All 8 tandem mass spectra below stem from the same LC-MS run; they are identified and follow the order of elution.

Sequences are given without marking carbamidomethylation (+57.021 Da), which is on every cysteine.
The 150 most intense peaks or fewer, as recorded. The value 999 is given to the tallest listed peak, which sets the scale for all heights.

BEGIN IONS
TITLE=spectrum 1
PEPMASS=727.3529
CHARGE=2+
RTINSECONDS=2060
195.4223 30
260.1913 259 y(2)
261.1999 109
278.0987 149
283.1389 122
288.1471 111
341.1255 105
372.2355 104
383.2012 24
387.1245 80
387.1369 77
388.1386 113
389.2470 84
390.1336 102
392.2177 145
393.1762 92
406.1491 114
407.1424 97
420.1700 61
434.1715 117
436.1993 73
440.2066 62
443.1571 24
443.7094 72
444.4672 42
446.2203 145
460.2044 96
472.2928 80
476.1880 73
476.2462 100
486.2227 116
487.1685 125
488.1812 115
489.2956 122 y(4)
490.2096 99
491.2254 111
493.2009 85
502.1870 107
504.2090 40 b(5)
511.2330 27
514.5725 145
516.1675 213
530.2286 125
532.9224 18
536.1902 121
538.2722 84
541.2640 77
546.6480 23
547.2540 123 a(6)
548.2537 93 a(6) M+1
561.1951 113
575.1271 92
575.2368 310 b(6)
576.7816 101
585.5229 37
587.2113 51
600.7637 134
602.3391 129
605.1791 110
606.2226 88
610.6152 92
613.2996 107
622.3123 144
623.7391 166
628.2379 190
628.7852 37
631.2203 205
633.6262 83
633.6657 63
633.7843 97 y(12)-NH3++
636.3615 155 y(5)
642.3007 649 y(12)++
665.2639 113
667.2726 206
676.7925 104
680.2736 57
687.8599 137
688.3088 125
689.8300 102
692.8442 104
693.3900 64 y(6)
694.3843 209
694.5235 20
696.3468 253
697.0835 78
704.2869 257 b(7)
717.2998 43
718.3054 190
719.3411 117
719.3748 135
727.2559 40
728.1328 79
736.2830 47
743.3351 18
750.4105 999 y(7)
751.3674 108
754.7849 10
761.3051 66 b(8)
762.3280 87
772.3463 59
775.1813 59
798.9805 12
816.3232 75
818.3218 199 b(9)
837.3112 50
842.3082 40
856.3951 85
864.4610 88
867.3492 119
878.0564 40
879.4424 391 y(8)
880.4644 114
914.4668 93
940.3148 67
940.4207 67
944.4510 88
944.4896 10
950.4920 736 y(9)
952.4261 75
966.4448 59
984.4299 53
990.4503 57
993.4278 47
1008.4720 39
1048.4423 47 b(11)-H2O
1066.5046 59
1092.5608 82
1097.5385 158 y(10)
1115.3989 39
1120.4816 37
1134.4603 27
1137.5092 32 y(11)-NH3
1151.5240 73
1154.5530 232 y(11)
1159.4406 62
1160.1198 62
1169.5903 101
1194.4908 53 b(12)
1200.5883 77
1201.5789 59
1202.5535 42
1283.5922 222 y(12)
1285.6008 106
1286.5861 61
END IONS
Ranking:
- AVEGM[+15.9949]AEGGFTQIK, 99%

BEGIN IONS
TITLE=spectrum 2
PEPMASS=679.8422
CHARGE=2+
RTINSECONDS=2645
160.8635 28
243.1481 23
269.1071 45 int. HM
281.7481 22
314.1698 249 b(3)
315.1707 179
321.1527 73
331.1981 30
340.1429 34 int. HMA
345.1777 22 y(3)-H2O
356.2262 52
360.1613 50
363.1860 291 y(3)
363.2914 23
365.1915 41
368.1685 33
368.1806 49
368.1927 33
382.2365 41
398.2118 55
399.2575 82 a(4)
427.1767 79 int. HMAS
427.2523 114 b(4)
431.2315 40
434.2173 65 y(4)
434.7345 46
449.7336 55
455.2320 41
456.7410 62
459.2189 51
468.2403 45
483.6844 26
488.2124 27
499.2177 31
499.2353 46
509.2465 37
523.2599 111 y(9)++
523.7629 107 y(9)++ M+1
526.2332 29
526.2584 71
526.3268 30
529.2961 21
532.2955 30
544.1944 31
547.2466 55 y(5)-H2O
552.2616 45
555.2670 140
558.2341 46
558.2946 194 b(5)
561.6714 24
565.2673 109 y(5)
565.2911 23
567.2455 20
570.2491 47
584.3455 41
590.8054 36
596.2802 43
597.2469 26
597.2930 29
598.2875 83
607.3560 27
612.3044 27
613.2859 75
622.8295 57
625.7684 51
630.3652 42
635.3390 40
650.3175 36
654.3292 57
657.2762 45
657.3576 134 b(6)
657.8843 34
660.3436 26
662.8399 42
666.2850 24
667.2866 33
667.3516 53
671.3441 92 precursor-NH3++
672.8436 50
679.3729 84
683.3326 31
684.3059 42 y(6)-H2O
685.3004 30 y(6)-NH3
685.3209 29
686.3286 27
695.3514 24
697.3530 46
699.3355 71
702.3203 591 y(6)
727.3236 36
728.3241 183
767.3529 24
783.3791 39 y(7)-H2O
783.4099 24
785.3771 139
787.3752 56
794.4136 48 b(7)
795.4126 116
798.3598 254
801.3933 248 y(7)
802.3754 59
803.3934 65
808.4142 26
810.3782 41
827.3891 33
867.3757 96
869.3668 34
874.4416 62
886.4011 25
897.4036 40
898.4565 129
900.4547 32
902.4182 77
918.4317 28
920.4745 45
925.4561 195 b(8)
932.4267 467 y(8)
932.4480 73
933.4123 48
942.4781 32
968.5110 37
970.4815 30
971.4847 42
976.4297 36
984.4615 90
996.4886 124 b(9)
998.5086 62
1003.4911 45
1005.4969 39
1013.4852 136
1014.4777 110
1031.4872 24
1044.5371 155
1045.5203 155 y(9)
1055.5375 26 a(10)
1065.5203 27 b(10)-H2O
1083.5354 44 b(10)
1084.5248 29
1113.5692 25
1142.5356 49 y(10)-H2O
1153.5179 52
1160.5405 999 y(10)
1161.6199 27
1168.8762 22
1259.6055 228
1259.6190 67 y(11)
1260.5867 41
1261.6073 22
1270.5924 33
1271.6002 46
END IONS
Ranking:
- VVDLMVHMASKE, 99%

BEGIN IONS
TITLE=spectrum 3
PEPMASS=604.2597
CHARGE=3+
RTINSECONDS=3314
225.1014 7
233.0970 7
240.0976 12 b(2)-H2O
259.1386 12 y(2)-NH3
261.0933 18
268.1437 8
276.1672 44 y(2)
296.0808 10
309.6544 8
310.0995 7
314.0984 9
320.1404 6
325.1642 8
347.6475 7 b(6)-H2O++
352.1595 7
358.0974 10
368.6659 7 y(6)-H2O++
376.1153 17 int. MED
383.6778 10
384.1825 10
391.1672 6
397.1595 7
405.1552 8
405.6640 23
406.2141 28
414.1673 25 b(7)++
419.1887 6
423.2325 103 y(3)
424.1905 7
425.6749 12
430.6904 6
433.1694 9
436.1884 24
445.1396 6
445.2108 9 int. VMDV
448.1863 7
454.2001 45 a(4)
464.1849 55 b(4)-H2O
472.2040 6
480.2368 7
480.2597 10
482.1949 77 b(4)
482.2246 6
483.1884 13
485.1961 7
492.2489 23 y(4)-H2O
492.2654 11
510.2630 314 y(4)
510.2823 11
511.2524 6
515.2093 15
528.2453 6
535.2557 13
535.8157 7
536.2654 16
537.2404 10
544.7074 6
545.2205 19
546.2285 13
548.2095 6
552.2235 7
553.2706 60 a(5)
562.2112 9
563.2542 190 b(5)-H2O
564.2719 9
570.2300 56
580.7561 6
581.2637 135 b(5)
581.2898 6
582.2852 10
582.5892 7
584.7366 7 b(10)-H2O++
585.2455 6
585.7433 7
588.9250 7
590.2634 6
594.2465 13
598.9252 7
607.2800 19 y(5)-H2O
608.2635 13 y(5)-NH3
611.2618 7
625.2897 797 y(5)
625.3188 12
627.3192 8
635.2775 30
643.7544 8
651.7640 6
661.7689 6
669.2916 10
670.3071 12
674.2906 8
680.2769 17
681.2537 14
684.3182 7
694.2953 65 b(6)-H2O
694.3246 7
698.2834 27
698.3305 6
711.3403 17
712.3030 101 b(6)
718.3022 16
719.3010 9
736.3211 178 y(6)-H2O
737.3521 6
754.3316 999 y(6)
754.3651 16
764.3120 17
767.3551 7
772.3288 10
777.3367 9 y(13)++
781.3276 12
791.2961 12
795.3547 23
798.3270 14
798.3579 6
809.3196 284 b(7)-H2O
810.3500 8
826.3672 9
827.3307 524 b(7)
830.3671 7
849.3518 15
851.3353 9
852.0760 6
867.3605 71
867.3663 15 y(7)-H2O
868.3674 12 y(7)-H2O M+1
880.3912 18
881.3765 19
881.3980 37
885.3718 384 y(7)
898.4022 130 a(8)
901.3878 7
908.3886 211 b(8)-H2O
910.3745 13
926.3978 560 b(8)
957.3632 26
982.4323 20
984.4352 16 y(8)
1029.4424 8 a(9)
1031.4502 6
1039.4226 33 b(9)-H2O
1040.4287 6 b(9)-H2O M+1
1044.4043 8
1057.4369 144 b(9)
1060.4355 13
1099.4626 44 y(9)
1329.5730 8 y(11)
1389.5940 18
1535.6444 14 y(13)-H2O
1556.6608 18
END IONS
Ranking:
- EQSHVMDVMEDSFTR, 99%

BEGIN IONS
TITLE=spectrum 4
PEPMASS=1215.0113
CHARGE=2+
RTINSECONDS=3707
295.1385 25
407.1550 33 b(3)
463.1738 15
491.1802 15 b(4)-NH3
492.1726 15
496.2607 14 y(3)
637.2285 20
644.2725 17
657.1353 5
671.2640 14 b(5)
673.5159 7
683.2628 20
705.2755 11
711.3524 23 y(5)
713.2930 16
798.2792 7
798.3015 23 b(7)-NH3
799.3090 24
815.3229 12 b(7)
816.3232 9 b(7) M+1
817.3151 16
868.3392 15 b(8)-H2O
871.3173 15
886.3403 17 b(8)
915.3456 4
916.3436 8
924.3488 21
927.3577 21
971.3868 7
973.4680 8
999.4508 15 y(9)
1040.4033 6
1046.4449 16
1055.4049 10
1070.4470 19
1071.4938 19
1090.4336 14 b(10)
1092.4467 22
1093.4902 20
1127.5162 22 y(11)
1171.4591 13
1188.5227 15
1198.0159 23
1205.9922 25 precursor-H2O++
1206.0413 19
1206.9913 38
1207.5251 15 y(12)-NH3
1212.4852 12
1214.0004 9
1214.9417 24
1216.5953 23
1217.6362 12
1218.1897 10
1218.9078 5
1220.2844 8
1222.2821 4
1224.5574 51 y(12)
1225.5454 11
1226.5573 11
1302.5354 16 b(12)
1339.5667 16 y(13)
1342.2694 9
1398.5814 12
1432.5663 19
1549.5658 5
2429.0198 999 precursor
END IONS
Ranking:
- QYDTYGSAGFDPGAGSSGQSYWK, 90%

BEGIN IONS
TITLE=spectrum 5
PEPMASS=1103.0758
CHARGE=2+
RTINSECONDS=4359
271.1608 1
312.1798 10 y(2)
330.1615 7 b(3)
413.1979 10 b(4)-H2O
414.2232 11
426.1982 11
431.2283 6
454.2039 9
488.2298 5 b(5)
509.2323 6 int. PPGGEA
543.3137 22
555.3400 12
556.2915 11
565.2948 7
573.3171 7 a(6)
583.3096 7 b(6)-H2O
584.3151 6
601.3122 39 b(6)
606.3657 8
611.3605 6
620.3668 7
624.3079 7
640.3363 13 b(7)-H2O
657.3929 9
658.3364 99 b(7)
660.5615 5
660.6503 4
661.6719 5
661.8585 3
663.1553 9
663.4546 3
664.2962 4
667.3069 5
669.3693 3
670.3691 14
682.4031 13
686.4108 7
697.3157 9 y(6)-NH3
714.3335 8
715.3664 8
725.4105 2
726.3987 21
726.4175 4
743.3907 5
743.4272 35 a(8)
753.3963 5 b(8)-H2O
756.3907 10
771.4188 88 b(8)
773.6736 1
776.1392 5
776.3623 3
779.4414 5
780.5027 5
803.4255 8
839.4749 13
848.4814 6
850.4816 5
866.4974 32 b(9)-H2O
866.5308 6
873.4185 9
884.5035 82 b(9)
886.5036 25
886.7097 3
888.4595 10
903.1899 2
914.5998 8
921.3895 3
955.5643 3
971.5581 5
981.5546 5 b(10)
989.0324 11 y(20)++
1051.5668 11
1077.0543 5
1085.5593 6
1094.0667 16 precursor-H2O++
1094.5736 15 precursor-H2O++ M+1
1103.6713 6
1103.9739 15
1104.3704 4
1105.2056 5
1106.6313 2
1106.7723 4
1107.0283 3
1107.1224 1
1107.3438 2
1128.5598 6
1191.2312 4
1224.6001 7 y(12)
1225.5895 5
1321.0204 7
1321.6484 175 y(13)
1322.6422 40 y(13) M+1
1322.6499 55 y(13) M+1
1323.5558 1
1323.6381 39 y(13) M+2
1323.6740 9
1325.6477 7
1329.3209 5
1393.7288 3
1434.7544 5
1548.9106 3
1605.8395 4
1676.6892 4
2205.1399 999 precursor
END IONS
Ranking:
- DLTTGLGILPPGGEAVATETHR, 90%

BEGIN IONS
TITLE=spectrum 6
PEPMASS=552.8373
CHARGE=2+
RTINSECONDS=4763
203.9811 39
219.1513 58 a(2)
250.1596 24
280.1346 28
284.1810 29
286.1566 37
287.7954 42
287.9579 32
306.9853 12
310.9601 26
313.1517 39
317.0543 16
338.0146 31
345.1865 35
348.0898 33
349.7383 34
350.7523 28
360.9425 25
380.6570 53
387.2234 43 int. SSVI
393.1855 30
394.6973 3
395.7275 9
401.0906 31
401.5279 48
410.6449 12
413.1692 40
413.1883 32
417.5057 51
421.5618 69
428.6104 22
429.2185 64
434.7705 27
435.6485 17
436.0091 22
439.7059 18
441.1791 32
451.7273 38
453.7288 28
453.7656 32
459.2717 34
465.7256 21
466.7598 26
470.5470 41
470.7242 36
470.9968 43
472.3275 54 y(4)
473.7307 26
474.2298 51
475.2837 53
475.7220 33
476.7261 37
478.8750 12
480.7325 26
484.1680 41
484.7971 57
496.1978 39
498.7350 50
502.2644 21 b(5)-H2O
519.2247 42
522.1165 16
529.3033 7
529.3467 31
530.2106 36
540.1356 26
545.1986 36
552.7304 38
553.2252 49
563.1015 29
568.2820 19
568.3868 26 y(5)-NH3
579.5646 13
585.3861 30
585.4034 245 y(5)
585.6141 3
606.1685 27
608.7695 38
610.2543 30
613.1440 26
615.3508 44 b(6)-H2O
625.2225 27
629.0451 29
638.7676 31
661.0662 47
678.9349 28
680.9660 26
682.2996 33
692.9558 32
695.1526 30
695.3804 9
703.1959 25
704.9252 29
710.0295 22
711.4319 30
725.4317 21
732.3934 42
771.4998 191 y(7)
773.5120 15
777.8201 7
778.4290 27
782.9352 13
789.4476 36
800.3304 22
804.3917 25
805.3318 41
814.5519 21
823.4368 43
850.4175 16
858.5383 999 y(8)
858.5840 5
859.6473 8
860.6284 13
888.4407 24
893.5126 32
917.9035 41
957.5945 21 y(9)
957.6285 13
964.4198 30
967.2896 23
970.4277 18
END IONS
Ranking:
- FVSSVIALLR, 99%

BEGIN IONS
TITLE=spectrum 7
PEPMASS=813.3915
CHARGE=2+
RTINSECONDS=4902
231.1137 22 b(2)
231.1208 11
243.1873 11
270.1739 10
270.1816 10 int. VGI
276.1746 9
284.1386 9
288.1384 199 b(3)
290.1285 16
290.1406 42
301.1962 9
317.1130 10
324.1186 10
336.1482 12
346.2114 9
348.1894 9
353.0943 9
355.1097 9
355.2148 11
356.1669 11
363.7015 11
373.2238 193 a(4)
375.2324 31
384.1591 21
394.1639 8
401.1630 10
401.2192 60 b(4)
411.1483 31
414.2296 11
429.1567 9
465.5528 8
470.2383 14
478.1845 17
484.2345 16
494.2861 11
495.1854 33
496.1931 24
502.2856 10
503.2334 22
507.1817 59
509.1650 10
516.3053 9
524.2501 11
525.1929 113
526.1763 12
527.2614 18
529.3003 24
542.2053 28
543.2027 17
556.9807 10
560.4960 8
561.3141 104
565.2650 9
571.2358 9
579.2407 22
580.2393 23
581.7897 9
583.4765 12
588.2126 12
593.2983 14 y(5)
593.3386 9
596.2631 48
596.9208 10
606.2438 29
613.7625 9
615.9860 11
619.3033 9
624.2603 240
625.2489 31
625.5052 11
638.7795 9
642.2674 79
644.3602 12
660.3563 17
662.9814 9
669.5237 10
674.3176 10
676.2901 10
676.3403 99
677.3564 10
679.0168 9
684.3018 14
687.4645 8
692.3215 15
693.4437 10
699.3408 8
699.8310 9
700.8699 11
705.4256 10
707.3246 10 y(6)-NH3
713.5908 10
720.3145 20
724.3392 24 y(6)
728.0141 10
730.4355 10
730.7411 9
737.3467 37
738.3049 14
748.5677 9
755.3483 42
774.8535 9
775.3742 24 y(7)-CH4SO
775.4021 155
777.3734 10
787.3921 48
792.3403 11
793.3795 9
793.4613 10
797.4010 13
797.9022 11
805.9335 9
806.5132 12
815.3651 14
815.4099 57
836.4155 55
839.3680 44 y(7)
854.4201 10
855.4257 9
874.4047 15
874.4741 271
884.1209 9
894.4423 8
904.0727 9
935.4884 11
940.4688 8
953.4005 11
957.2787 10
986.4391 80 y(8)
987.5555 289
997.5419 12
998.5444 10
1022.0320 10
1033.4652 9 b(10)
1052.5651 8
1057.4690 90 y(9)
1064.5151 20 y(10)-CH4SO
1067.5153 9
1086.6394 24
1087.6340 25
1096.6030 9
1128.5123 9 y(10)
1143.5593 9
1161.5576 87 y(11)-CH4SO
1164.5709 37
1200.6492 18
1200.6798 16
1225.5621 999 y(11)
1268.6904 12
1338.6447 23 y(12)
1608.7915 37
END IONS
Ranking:
- MVGIPAAFDMM[+15.9949]LTGR, 85%
- MVGIPAAFDM[+15.9949]MLTGR, 10%
Localization is not certain.

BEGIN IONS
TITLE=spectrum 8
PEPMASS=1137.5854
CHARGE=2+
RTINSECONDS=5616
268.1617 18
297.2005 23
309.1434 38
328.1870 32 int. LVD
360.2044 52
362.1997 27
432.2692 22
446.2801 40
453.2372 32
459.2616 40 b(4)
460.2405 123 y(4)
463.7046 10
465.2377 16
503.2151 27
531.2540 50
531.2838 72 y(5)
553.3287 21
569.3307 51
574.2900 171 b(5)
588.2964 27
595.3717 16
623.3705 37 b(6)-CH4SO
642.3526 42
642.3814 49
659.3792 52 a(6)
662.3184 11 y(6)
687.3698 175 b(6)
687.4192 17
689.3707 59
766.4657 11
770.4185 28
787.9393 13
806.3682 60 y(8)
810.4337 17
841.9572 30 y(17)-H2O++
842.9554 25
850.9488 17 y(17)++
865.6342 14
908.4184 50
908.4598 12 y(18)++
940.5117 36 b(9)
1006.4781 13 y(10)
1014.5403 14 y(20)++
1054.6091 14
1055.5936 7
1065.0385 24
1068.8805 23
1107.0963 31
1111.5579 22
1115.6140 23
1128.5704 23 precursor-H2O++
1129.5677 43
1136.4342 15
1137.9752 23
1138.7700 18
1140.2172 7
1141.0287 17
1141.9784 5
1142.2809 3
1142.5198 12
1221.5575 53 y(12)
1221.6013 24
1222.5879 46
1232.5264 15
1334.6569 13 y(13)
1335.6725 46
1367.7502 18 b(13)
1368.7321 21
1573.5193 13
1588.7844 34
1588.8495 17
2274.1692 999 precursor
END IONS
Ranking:
- M[+15.9949]VLVDLPGVINTVTSGMAPDTK, 99%

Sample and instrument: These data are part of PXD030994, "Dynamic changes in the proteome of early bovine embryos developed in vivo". In terms of species, the sample is from Bos taurus. Embryo pools lysed, reduced, alkylated and Trypsin/LysC digested with PreOmics iST kit; one embryo-equivalent (~300 ng) on Aurora C18 nanoLC column, 120 min gradient, timsTOF Pro DDA-PASEF; spectral counting quantification. The sample: strain: Holstein (donor dams); material: pooled embryos; setting: developed in vivo; time: 8-12 cell stage. The digesting enzyme was trypsin. Tandem mass spectra were obtained on timsTOF Pro.